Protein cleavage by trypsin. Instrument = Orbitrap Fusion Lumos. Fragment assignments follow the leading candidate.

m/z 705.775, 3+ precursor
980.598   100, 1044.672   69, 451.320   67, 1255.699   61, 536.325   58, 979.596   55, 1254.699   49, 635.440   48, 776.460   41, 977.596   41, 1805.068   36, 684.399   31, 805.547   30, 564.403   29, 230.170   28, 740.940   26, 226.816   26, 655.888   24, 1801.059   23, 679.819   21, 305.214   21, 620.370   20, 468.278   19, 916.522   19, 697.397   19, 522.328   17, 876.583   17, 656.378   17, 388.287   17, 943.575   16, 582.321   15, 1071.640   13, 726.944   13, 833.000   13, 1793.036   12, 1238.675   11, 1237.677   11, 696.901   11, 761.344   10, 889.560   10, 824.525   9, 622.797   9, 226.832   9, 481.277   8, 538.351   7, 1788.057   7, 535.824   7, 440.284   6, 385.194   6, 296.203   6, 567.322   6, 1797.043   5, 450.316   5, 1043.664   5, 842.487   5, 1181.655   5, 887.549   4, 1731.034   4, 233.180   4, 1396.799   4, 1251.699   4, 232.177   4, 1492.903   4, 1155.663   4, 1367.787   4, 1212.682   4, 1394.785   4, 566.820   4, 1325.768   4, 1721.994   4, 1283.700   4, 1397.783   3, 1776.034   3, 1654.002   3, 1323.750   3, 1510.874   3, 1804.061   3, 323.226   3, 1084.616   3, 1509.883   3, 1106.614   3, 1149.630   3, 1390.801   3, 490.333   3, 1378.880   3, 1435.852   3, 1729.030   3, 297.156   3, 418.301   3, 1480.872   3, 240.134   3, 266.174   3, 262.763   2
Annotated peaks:
240.13: int PAA
297.16: int PAAG
305.21: cleaved tag
440.28: a1
451.32: y1
468.28: b1
481.28: int PAAGIA
536.33: b4++
564.40: y2
582.32: b2
620.37: b6++
635.44: y3
655.89: b7++
684.40: b8++
740.94: b9++
776.46: b10++
805.55: y5
824.53: y11++
833.00: b11++
876.58: y6
1044.67: y8
1071.64: b4
1367.79: b8
1480.87: b9
Proposed sequence: [TMTpro]-YNGK[TMTpro]PAAGIAIK[TMTpro], 0.99
Formula: C79[13C]21H166N18[15N]6O24
Calculated mass: 2114.3033 Da
Intensity explained: 41%
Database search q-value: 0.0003
Order not shown by the fragments: G3-K4, P5-A6